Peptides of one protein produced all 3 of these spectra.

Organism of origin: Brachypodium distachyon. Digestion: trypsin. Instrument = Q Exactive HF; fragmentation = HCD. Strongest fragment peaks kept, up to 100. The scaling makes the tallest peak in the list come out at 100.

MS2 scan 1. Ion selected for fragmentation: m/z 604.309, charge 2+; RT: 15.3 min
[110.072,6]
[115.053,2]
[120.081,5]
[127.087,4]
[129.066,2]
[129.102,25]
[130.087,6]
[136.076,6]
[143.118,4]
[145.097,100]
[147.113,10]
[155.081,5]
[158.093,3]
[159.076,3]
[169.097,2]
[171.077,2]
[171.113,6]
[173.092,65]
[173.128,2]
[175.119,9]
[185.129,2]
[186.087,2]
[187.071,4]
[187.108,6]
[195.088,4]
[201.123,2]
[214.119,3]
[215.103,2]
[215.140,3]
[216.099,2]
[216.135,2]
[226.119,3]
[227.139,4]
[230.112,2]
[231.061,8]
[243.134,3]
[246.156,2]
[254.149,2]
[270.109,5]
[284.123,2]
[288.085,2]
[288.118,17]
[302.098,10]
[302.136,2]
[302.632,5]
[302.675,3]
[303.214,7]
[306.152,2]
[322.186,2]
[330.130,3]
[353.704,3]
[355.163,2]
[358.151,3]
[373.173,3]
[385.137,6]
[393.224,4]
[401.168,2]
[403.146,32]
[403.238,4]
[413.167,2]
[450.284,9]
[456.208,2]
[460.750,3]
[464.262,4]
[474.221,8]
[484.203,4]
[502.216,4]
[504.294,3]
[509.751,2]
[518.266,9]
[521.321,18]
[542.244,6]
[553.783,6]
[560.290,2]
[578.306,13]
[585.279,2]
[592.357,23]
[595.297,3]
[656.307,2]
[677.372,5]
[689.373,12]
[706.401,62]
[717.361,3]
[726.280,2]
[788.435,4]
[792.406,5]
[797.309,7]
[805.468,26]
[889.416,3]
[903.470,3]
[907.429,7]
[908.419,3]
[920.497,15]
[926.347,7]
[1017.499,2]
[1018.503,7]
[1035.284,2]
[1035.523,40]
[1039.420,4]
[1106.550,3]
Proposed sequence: TADDVNAAFRK (prob. 99%)
What each peak is: 120.081 = immonium F, 129.102 = y1-H2O+, 130.087 = y1-NH3+, 145.097 = a2+, 147.113 = y1+, 155.081 = b2-H2O+, 158.093 = internal NA-CO, 159.076 = internal AD-CO, 173.092 = b2+, 186.087 = internal NA, 187.071 = internal AD, 187.108 = internal DV-CO, 214.119 = internal VN, 215.103 = internal DV, 231.061 = internal DD, 270.109 = b3-H2O+, 288.118 = b3+, 302.098 = internal ADD, 303.214 = y2+, 330.130 = internal DDV, 353.704 = y6++, 385.137 = b4-H2O+, 401.168 = internal ADDV, 403.146 = b4+, 403.238 = y7++, 450.284 = y3+, 460.750 = y8++, 474.221 = a5+, 484.203 = b5-H2O+, 502.216 = b5+, 504.294 = y4-NH3+, 509.751 = y9-NH3++, 518.266 = y9++, 521.321 = y4+, 553.783 = y10++, 592.357 = y5+, 595.297 = prec-H2O++, 689.373 = y6-NH3+, 706.401 = y6+, 788.435 = y7-NH3+, 805.468 = y7+, 903.470 = y8-NH3+, 920.497 = y8+, 1018.503 = y9-NH3+, 1035.523 = y9+, 1106.550 = y10+

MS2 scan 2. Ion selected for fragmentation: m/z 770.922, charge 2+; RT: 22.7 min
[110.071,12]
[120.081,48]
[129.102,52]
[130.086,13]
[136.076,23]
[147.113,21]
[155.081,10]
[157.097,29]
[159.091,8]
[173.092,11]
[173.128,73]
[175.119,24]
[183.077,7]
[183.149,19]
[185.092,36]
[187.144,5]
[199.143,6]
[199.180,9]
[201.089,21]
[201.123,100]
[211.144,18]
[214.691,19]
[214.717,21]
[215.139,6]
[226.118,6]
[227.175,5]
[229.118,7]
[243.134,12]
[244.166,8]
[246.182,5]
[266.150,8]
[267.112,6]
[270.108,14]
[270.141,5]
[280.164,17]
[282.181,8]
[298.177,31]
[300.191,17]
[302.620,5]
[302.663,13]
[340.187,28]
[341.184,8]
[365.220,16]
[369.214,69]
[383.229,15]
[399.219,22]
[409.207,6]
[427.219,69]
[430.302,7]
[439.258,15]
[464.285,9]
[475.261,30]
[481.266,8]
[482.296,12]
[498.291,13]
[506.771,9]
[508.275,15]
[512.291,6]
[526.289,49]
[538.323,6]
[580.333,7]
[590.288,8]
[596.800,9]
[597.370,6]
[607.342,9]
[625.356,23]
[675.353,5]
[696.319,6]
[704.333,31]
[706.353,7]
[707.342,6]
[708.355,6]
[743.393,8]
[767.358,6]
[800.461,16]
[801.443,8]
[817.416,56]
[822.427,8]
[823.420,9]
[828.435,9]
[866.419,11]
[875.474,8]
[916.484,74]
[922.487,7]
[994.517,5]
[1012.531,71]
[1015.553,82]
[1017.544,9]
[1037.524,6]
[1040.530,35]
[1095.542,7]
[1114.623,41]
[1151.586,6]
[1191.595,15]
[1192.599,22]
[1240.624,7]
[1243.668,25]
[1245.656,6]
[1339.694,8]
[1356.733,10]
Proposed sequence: SPLEVVVINDSGGVR (prob. 99%)
What each peak is: 157.097 = a2+, 175.119 = y1+, 185.092 = b2+, 280.164 = b3-H2O+, 298.177 = b3+, 340.187 = internal PLE, 409.207 = y8++, 427.219 = b4+, 439.258 = internal PLEV, 475.261 = y5+, 498.291 = a5+, 508.275 = y10++, 526.289 = b5+, 538.323 = internal PLEVV, 590.288 = y6+, 607.342 = b6-H2O+, 625.356 = b6+, 704.333 = y7+, 817.416 = y8+, 916.484 = y9+, 1015.553 = y10+, 1114.623 = y11+, 1243.668 = y12+, 1356.733 = y13+

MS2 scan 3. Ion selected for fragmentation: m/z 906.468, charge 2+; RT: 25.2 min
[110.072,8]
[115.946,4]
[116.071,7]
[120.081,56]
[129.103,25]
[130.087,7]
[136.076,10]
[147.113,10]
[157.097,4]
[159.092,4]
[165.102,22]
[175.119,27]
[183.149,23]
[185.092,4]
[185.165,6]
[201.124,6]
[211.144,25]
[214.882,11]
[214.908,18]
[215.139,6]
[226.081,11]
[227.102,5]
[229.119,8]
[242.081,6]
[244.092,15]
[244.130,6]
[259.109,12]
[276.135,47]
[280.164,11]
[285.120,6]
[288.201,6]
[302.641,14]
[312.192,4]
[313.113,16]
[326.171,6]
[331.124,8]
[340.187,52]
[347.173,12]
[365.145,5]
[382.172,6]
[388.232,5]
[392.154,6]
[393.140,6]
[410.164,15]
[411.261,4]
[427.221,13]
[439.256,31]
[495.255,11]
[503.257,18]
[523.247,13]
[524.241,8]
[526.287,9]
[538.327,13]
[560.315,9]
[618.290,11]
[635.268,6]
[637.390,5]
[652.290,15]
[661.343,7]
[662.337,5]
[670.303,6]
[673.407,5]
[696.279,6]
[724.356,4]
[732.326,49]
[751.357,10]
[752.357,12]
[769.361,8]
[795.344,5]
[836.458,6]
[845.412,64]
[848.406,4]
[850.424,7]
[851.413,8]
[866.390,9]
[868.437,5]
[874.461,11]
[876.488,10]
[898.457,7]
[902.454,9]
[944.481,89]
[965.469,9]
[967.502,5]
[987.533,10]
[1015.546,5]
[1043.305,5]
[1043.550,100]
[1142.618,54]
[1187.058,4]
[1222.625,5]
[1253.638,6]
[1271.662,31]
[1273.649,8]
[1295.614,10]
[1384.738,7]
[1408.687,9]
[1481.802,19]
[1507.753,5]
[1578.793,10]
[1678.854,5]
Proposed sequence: ENSPLEVVVINDS[Formyl]GGVR (prob. 90%)
What each peak is: 129.103 = internal GV-CO, 157.097 = internal GV, 175.119 = y1+, 183.149 = internal PL-CO, 185.092 = internal SP, 201.124 = internal EV-CO, 211.144 = internal PL, 226.081 = b2-H2O+, 229.119 = internal EV, 244.092 = b2+, 313.113 = b3-H2O+, 331.124 = b3+, 340.187 = internal PLE, 388.232 = y4+, 410.164 = b4-H2O+, 427.221 = internal SPLE, 439.256 = internal PLEV, 503.257 = y5+, 523.247 = b5-H2O+, 524.241 = b5-NH3+, 538.327 = internal PLEVV, 618.290 = y6+, 637.390 = internal PLEVVV, 652.290 = b6-H2O+, 670.303 = b6+, 732.326 = y7+, 751.357 = b7-H2O+, 752.357 = b7-NH3+, 845.412 = y8+, 850.424 = b8-H2O+, 851.413 = b8-NH3+, 868.437 = b8+, 944.481 = y9+, 967.502 = b9+, 1043.550 = y10+, 1142.618 = y11+, 1253.638 = y12-H2O+, 1271.662 = y12+, 1384.738 = y13+, 1481.802 = y14+

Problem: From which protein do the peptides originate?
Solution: Glyceraldehyde-3-phosphate dehydrogenase (LOC100829538, A0A0Q3LKL4).

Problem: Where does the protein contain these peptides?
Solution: ENSPLEVVVINDSGGVR (103-119), SPLEVVVINDSGGVR (105-119), TADDVNAAFRK (336-346).

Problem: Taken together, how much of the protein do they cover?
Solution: Coverage = 28/446 residues = 6%.